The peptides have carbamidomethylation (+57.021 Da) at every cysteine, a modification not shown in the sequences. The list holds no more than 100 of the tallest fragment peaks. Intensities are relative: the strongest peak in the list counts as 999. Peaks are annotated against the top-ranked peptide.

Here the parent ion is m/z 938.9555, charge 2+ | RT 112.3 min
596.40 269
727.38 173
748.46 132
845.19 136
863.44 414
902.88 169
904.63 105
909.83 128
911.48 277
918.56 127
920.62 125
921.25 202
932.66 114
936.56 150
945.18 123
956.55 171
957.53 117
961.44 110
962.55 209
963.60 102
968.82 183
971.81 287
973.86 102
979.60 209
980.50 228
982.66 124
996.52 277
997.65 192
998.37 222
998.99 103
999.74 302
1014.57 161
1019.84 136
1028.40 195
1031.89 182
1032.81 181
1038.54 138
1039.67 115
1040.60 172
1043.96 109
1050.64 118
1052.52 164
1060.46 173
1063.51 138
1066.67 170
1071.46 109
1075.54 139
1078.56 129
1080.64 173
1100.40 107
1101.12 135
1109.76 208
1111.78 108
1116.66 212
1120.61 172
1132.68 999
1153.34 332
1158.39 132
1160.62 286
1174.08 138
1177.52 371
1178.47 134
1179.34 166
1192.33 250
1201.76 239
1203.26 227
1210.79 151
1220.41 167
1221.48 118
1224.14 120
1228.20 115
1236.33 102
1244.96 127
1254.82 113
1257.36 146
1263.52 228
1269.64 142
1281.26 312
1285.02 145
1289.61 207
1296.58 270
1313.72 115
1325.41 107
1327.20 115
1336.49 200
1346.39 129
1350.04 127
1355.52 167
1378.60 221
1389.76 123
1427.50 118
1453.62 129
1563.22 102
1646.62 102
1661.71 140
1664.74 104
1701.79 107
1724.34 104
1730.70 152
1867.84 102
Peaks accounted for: 748.46 is y6, 863.44 is y7 +D, 962.55 is y8 +V, 1075.54 is y9 +L, 1132.68 is y10 +G, 1263.52 is y11 +M, 1378.60 is y12 +D, 1014.57 is b9, 1389.76 is b12 +DLF, 1730.70 is b15 +S[+27.9949]PE, 596.40 is b5-H2O, 727.38 is b6-H2O, 996.52 is b9-H2O, 963.60 is y8 M+1, 997.65 is b9-H2O M+1
Match: EQLQDMGLVDLFS[+27.9949]PEK - good, 85%
Modifications: formylation on S13
Elemental formula: C82H129N19O29S
Cleavages seen: 9 of 15
Organism: Homo sapiens
Precursor neutral mass: 1875.896 Da
Residues the ladder does not order: E1-Q4, L11-F12, S13-E15

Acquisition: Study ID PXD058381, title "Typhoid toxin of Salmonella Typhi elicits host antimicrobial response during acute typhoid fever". Material from Homo sapiens was analysed. Digest: trypsin. The spectra come from LTQ Orbitrap Elite, and fragmentation was by CID. Expect fragment mass errors of up to 0.5 m/z.